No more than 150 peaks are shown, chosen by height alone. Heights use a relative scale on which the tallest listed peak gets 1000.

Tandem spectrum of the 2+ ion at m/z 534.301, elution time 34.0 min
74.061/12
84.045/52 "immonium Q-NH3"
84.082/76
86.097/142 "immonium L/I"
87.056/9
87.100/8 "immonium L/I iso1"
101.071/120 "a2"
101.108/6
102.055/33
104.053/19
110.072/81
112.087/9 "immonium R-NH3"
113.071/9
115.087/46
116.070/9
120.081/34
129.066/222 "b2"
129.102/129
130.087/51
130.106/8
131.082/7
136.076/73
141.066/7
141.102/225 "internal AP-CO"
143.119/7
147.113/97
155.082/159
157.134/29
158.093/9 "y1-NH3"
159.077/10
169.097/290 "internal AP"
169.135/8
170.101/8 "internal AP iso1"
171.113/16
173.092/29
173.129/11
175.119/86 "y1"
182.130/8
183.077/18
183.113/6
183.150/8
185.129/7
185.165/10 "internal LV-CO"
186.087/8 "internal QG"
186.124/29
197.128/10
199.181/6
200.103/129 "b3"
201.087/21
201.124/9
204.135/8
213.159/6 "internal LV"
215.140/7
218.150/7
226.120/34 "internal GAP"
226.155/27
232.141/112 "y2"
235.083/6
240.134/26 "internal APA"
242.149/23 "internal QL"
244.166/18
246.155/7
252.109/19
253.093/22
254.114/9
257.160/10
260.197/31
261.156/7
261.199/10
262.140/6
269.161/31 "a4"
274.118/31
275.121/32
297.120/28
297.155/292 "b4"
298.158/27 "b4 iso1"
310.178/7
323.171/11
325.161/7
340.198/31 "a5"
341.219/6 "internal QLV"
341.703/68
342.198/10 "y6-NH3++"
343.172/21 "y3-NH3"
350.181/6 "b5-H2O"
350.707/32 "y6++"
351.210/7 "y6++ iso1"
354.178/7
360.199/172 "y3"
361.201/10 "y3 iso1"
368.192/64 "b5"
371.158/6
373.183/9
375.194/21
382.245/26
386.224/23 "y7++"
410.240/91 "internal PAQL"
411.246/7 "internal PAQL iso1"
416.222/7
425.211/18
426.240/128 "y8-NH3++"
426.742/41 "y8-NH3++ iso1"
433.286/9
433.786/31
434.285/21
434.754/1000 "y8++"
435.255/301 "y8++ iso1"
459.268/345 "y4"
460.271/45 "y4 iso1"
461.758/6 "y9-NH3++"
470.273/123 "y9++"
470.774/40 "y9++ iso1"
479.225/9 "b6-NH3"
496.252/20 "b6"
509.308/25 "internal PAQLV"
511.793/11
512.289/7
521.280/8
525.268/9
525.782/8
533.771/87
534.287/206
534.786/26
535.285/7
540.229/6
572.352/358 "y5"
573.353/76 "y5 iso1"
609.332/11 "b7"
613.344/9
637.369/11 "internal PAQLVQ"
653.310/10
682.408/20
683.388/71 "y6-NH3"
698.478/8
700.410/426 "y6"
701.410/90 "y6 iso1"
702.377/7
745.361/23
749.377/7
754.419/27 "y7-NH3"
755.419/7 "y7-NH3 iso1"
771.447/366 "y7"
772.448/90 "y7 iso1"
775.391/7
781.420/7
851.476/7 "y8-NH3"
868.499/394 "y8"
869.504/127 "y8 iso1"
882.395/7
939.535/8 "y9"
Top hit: AGAPAQLVQGR
Posterior probability: 0.99
Not ruled out: none close
Bonds covered: 9 of 10 | Precursor neutral mass: 1066.587 Da | Residues whose order the peaks leave open: A1-G2

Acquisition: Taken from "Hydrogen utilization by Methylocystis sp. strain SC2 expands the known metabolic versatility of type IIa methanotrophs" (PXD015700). Species sampled: Methylocystis hydrogenophila. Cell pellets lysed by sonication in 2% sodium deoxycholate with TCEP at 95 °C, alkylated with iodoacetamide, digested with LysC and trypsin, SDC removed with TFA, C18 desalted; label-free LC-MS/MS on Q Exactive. Proteins were proteolysed with trypsin. Mass spectrometer used: Q Exactive.